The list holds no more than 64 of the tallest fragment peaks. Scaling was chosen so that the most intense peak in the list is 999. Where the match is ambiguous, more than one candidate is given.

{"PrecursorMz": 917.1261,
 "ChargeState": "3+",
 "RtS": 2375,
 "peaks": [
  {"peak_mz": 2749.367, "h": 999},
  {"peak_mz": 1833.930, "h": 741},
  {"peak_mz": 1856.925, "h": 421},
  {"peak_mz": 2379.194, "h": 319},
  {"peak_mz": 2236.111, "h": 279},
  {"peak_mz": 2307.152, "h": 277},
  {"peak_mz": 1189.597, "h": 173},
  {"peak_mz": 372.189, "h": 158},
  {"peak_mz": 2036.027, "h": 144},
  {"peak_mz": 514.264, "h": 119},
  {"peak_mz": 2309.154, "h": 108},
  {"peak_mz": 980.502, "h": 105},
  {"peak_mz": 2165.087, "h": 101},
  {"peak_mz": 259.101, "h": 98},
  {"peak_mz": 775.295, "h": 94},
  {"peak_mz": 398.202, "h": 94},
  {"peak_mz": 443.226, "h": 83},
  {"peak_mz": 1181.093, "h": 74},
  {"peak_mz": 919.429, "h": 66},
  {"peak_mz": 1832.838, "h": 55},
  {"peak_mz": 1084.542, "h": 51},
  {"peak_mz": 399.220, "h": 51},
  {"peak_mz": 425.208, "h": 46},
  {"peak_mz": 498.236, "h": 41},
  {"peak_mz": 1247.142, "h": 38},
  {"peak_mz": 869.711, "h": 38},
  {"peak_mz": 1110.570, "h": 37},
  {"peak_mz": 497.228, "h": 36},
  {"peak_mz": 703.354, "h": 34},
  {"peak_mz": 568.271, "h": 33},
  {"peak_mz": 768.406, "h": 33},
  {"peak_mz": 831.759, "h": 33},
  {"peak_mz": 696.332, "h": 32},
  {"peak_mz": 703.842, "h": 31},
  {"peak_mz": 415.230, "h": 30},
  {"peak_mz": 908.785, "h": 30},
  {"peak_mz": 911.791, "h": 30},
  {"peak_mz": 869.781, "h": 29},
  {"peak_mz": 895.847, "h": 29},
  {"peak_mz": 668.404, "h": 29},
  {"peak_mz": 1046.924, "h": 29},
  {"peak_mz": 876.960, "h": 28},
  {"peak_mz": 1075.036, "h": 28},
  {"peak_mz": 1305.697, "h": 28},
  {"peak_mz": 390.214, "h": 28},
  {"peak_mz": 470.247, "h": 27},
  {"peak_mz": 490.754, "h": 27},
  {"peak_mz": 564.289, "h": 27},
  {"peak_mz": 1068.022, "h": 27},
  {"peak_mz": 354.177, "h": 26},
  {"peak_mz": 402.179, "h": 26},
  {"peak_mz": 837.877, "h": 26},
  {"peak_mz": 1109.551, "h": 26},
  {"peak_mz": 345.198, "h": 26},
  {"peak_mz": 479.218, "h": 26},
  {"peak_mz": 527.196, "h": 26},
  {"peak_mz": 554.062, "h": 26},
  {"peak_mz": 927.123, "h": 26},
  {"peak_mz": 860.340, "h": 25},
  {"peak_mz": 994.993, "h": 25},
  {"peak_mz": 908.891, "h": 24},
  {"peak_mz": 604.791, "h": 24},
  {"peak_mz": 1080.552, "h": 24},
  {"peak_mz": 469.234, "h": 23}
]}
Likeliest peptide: SGNLAAAESQAHALTLSFPNHELGWK
Posterior probability: 90%
Molecular formula: C122H185N35O38
Theoretical neutral mass: 2748.3620 Da
Matched intensity: 51%
Cleavages seen: 11 of 25
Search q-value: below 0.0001
Stretches of unproven order: S1-N3, S9-A13, L14-L16, P19-L23, G24-K26
Ions assigned: 259.101 [b3] | 354.177 [b4-H2O] | 372.189 [b4] | 390.214 [y3] | 415.230 [a5] | 425.208 [b5-H2O] | 443.226 [b5] | 490.754 [y8(2+)] | 497.228 [b6-NH3] | 514.264 [b6] | 564.289 [y9(2+)] | 568.271 [b7-NH3] | 604.791 [b13(2+)] | 696.332 [b8-H2O] | 768.406 [b16(2+)] | 980.502 [y8] | 1109.551 [y9-H2O] | 1181.093 [y22-NH3(2+)] | 1189.597 [y22(2+)] | 2036.027 [y18] | 2165.087 [y19] | 2236.111 [y20] | 2307.152 [y21] | 2749.367 [parent]

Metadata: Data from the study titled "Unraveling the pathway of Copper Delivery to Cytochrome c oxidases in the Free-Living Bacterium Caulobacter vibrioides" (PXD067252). Source species: Caulobacter vibrioides NA1000. Sample conditions: strain: NA1000; material: whole cells. Proteins were cut into peptides with trypsin. The instrument used was timsTOF Pro.